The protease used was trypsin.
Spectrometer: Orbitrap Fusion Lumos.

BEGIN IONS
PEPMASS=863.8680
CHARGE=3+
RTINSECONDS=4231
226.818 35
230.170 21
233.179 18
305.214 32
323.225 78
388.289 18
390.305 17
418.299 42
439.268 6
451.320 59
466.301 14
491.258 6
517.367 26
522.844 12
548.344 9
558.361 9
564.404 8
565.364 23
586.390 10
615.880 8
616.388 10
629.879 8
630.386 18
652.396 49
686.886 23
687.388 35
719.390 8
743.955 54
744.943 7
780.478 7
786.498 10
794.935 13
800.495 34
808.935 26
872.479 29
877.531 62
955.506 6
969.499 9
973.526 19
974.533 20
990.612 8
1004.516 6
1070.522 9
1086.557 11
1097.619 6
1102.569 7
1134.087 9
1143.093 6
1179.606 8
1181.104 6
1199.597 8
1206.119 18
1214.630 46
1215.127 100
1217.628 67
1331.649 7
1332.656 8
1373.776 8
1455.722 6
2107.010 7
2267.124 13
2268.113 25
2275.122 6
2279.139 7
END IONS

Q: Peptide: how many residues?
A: 16 residues long.

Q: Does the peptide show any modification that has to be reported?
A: Yes, this peptide carries a TMTpro tag on the N-terminus, a TMTpro tag on K1 and a TMTpro tag on K16.

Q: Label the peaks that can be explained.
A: {"y1 +K[TMTpro]": 451.320, "y2 +I": 564.404, "y4 +SE": 780.478, "y5 +P": 877.531, "y5++": 439.268, "y6 +L": 990.612, "b3++ +[TMTpro]-K[TMTpro]GH": 466.301, "b4++ +I": 522.844, "b5++ +A": 558.361, "b7++ +GS": 630.386, "b9++ +IN": 743.955, "b10++ +L": 800.495, "cleaved tag": 305.214}

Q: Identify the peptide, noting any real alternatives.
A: [TMTpro]-K[TMTpro]GHIAGSINLLPSEIK[TMTpro]
Chance of being right: 0.99
Competing matches: none close